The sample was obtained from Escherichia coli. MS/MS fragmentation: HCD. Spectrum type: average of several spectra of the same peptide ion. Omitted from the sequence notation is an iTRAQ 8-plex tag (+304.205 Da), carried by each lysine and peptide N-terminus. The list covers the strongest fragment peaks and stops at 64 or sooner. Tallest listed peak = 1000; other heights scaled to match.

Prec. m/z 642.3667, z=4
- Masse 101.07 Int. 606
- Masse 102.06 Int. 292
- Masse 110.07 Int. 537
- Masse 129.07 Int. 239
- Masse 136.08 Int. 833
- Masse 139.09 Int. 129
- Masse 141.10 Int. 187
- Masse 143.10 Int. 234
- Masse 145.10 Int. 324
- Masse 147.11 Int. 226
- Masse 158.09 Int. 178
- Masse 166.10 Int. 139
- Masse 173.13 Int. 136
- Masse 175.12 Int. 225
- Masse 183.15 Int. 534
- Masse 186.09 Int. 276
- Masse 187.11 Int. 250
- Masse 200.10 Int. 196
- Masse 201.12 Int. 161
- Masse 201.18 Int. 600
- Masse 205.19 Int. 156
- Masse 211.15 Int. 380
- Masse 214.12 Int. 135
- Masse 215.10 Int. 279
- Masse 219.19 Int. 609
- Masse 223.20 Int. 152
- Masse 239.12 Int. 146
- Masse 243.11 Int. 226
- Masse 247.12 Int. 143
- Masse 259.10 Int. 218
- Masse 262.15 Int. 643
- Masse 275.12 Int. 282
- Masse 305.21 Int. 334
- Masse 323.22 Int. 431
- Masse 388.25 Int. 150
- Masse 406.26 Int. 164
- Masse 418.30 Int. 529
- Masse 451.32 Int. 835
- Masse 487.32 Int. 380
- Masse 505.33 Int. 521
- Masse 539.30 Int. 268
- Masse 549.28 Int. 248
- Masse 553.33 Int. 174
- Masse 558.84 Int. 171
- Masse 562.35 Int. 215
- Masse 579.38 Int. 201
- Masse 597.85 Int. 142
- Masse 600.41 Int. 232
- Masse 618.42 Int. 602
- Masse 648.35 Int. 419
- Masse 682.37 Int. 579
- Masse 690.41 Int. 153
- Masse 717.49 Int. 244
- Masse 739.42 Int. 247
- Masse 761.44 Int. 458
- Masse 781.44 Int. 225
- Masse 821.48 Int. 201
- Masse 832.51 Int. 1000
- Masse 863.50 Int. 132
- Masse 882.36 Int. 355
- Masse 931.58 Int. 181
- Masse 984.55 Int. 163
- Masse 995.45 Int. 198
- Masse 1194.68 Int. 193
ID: LSIVDVNAGAQPLYNQQK (prob. 99%)
Modified residues: only the fixed ones
Formula: C100[13C]14H188N30[15N]2O34
Backbone bonds with an ion: 11 of 17
Protein's organism: Escherichia coli
Peak assignments:
- 832.51: b5
- 451.32: y1
- 136.08: Y immonium
- 101.07: Q immonium
- 618.42: b3
- 418.30: b1
- 505.33: b2
- 487.32: b2-H2O
- 305.21: tag ion
- 717.49: b4
- 600.41: b3-H2O
- 243.11: internal NAG
- 562.35: y2-NH3
- 579.38: y2
- 821.48: y4
- 200.10: internal AGA
- 1194.68: y7
- 931.58: b6
- 984.55: y5
- 690.41: y3-NH3
- 597.85: y7++